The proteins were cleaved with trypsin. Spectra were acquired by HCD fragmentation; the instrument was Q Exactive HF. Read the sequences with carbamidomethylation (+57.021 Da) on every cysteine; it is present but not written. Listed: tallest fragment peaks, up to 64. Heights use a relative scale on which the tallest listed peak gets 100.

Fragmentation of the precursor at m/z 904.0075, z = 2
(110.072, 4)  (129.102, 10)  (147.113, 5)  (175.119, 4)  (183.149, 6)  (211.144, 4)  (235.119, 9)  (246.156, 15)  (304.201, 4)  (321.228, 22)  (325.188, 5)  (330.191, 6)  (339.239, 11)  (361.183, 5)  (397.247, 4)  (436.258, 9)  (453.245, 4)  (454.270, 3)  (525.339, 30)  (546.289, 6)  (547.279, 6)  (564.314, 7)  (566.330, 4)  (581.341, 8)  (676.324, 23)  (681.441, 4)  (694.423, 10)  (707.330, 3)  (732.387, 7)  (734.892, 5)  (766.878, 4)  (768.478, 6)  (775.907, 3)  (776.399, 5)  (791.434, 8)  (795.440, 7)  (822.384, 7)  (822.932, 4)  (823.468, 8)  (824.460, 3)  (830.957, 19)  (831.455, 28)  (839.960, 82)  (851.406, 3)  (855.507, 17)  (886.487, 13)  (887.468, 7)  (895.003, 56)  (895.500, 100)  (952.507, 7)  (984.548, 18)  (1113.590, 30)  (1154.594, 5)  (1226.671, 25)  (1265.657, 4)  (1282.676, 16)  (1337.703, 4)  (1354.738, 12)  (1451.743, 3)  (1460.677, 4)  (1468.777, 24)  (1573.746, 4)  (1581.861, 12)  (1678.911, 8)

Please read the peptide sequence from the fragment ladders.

The neutral mass is 1806.000 Da for the 2+ precursor at m/z 904.0075.

Beginning at water plus a proton (19.018), read the y ions from the C-terminus:
y1 147.113: +128.095 = K
y(n) 525.339: +378.226 = a gap (residues unknown)
y(n) 681.441: +156.102 = R
y(n) 768.478: +87.037 = S
y(n) 855.507: +87.029 = S
y(n) 984.548: +129.041 = E
y(n) 1113.590: +129.042 = E
y(n) 1226.671: +113.081 = L/I
y(n) 1354.738: +128.067 = Q
y(n) 1468.777: +114.039 = N
y(n) 1581.861: +113.084 = L/I
y(n) 1678.911: +97.050 = P
Between the last y ion and the whole peptide (MH+): 128.10 = K

The b-ion series, read from the N-terminus, with a start of 1.007 (one proton):
b(n) 339.239: +338.232 = a gap (residues unknown)
b(n) 581.341: +242.102 = a gap, perhaps N + Q
b(n) 694.423: +113.082 = L/I
b(n) 823.468: +129.045 = E
b(n) 952.507: +129.039 = E
b(n) 1282.676: +330.169 = a gap (residues unknown)

Together the steps give KPLNQLEESSR[378.226]K, with each open stretch written as its mass. I and L are not distinguished.

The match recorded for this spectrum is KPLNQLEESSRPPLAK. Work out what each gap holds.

PPLA weighs 378.227, for the gap of 378.226.
Total: 1806.000 Da calculated, 1806.000 Da from the precursor.

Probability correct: 99%
Assignments:
* 129.102 = y1-H2O
* 147.113 = y1
* 183.149 = internal-PL-CO
* 211.144 = internal-PL
* 321.228 = b3-H2O
* 325.188 = internal-PLN
* 339.239 = b3
* 436.258 = b4-NH3
* 453.245 = internal-PLNQ
* 525.339 = y5
* 564.314 = b5-NH3
* 566.330 = internal-PLNQL
* 581.341 = b5
* 681.441 = y6
* 694.423 = b6
* 734.892 = y13 2+
* 768.478 = y7
* 791.434 = y14 2+
* 795.440 = b14 2+
* 823.468 = b7
* 830.957 = b15 2+
* 831.455 = y15-NH3 2+
* 839.960 = y15 2+
* 855.507 = y8
* 895.003 = parent-H2O 2+
* 895.500 = parent-NH3 2+
* 952.507 = b8
* 984.548 = y9
* 1113.590 = y10
* 1226.671 = y11
* 1265.657 = b11-NH3
* 1282.676 = b11
* 1337.703 = y12-NH3
* 1354.738 = y12
* 1451.743 = y13-NH3
* 1468.777 = y13
* 1581.861 = y14
* 1678.911 = y15